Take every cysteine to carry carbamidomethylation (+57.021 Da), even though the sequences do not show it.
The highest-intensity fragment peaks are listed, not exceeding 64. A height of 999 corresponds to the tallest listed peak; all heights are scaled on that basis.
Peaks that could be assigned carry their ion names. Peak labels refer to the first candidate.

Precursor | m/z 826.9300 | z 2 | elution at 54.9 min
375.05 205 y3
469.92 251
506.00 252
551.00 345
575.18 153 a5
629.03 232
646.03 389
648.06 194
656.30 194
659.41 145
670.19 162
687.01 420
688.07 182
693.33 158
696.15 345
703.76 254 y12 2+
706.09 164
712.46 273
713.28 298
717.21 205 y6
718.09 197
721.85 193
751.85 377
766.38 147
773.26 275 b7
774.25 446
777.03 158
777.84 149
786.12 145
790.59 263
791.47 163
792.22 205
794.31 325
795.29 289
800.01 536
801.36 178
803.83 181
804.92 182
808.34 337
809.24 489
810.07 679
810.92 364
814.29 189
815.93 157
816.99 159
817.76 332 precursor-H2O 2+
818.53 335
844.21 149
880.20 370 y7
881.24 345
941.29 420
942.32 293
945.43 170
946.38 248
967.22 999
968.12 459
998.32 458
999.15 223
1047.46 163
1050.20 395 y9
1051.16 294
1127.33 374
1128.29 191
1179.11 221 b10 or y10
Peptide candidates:
1. VFVQEGIYDQVVEK (0.90)
PTMs: none; Elemental formula: C76H117N17O24; Error: -0.2 ppm; Bonds covered: 5 of 13; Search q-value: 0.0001; Precursor neutral mass: 1651.845 Da; Order not fixed by the main ion series: V1-F2, V3-E5, G6-I7, D9-V11, V12-K14

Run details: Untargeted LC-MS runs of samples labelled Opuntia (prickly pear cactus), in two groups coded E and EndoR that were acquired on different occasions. Peptides were produced with trypsin as the protease. Method used for fragmentation: CID. The fragment scans are low resolution (about ±0.5 m/z).